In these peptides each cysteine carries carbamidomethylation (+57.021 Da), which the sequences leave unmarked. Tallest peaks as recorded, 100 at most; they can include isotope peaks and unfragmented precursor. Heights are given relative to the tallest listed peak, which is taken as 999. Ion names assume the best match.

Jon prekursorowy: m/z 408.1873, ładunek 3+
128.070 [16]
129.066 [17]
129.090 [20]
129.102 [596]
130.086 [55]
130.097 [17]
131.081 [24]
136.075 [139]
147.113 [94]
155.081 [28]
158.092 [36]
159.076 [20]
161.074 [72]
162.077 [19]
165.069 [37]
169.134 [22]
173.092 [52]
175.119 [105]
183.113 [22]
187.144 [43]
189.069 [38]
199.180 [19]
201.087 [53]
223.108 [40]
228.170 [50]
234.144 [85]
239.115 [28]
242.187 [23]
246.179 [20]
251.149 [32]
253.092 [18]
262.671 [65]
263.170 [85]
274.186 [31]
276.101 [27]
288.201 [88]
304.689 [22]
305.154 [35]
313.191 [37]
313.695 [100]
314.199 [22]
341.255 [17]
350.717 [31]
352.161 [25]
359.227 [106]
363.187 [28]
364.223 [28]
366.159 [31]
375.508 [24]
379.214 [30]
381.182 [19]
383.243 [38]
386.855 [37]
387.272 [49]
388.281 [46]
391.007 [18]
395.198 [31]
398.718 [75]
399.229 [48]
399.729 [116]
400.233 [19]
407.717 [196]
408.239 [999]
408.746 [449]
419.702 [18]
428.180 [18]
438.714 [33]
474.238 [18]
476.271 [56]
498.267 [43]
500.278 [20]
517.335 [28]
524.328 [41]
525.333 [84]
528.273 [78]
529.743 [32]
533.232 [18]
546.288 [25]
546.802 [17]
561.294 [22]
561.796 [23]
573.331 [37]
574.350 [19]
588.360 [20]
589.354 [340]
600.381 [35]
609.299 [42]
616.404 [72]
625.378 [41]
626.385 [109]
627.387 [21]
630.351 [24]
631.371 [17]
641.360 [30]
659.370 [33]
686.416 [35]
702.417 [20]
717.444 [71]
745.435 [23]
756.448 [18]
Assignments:
147.11 → y1
246.18 → y2
383.24 → y3
498.27 → y4
395.20 → y6++
438.71 → y7++
276.10 → b2
129.10 → y1-H2O
130.09 → y1-NH3
609.30 → y5-NH3
305.15 → y5-NH3++
529.74 → y9-NH3++
533.23 → b5-CH4SO
386.86 → precursor-CH4SO+++
136.08 → immonium Y
Best match: M[Oxidation]QASYQDHVK
Conf.: 90%
PTMs: oxidation on M1 | Elemental formula: C51H79N15O18S | Share of listed intensity explained: 19% | Precursor neutral mass: 1221.540 Da
Probably mixed in: VKLIESK, 2+, precursor 408.76. Ions: b2 228.17, y2 234.14, b3 341.26, y3 363.19, y4 476.27, y5 589.35

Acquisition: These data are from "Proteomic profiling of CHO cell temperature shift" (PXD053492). The material is from Cricetulus griseus. Experimental condition: strain: CHO-K1 (monoclonal antibody producing); material: cells; medium: SFM-II; treatment: temperature shift to 31 °C. The proteins underwent trypsin digestion. Spectra were acquired by HCD fragmentation; the instrument was Orbitrap Eclipse.